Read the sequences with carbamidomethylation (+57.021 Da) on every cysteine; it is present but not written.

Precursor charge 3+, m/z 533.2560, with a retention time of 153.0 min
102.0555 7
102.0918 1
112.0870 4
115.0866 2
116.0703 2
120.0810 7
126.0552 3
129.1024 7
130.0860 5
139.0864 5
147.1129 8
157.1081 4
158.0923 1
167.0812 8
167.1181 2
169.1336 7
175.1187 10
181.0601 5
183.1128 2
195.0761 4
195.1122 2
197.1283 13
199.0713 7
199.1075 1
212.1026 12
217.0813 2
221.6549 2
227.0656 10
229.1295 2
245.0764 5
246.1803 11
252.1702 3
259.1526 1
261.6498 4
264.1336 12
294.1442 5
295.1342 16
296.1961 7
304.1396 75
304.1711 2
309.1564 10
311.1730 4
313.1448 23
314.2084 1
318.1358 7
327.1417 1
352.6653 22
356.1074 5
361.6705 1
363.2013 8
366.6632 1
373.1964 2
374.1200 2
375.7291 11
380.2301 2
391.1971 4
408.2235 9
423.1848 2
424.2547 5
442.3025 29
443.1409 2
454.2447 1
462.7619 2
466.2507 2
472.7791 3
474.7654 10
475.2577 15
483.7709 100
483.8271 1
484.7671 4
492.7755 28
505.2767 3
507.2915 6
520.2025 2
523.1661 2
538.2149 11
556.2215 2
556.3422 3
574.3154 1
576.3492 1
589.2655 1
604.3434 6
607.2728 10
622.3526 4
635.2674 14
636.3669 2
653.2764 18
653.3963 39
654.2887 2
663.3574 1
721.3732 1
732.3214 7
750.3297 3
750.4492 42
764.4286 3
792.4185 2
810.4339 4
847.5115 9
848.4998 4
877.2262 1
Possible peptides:
1) EDEIS[Phospho]PPPPNPVVK, probability 99%
Modified residues: phosphorylation on S5; Elemental formula: C68H109N16O26P; Calculated monoisotopic mass: 1596.7437 Da; Cleavages seen: 10 of 13; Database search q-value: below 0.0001; Species: Homo sapiens; Measured neutral mass: 1596.746 Da; Order not shown by the fragments: E1-D2, I4-S5, P11-V12
Assigned peaks: 102.0555: a1 | 129.1024: y1-H2O | 130.0860: y1-NH3 | 147.1129: y1 | 217.0813: a2 | 221.6549: y4²⁺ | 227.0656: b2-H2O | 245.0764: b2 | 246.1803: y2 | 296.1961: PVV internal | 309.1564: PPN internal | 311.1730: NPV internal | 356.1074: b3-H2O | 374.1200: b3 | 375.7291: y7²⁺ | 408.2235: PNPV internal | 424.2547: y8²⁺ | 442.3025: y4 | 472.7791: y9²⁺ | 505.2767: PPNPV internal | 507.2915: y10-H3PO4²⁺ | 556.2215: b5-H3PO4 | 556.3422: y5 | 604.3434: PPNPVV internal | 636.3669: y6-NH3 | 653.2764: b6-H3PO4 | 653.3963: y6 | 750.3297: b7-H3PO4 | 750.4492: y7 | 847.5115: y8

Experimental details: Sample: Homo sapiens. Conditions of this sample: health: multiple myeloma; strain: AMO-1; extract: phosphopeptide enrichment (Fe3+-IMAC). enzyme=trypsin. The peptide ions were fragmented by HCD; the mass spectrometer was Q Exactive Plus.